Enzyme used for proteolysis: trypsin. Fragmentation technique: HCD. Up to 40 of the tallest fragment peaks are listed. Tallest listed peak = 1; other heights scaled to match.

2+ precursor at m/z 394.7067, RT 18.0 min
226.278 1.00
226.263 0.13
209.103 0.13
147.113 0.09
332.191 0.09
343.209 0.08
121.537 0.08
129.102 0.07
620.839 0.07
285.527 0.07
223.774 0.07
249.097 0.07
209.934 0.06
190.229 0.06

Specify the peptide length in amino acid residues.
7 amino acid residues.

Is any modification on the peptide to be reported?
The answer is no.

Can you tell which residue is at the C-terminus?
Lysine (K).

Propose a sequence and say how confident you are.
AHTFNAK, strong, 90%

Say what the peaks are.
mz,ion
209.103,b2+
147.113,y1+
332.191,y3+
129.102,y1-H2O+

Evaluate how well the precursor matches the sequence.
That is an error of +1.5 ppm, since the calculated m/z is 394.7061.

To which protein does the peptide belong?
threonine synthase (CHLRE_10g451900v5, A8HZZ1, Chlamydomonas reinhardtii), residues 42 to 48.